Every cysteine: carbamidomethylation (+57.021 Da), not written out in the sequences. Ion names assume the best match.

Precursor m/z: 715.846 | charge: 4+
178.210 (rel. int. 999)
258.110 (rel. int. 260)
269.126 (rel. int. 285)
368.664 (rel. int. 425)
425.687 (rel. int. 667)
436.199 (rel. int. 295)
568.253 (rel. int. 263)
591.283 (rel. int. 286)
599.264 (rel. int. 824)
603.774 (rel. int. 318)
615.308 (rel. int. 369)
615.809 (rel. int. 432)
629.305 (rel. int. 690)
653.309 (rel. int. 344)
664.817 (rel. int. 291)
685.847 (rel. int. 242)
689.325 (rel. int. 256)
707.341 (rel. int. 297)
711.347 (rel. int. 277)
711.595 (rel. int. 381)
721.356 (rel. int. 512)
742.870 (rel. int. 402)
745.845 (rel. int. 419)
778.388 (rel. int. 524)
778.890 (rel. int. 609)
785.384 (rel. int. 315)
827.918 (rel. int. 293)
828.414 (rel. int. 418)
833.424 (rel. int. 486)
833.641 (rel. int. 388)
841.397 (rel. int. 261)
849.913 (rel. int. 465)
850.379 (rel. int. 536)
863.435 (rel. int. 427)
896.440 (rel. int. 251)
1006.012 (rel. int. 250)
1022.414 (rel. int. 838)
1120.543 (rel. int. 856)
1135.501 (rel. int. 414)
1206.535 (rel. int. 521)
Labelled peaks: b10+ at 1120.54, y9+ at 1022.41, y4+ at 599.26, b11++ at 629.31, y7++ at 425.69, b14++ 13C at 778.89, b14++ at 778.39, y11+ at 1206.54, b16++ at 863.44, y5++ at 368.66, y14++ at 745.85, b15++ 13C at 828.41, y10+ at 1135.50, b13++ at 742.87, precursor-NH3++++ at 711.60, y12++ at 653.31, y11++ at 603.77, y3+ at 436.20, b15++ at 827.92, precursor-H2O++++ at 711.35, y10++ at 568.25, b3-H2O+ at 258.11, b19++ at 1006.01, b12++ at 685.85
Likeliest peptide: SSTSPD[-18.0106]RIFFHLNAVALGDGGHYTCR (confidence 25%); else SSTS[-18.0106]PDRIFFHLNAVALGDGGHYTCR (confidence 20%); else SST[-18.0106]SPDRIFFHLNAVALGDGGHYTCR (confidence 15%); else S[-18.0106]STSPDRIFFHLNAVALGDGGHYTCR (confidence 15%)
Observed mass: 2859.355 Da

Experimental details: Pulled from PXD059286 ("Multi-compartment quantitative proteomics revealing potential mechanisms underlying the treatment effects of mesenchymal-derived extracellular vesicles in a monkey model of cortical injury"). This sample is of Macaca mulatta origin. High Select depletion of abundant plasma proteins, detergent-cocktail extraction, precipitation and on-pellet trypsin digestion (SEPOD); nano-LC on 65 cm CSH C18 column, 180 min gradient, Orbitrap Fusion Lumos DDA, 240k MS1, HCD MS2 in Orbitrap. Sample conditions: material: depleted plasma; health: cortical injury of primary motor cortex; time: 14 days after injury (before second infusion). Digestion: trypsin. Tandem mass spectra were obtained on Orbitrap Fusion Lumos by means of HCD fragmentation.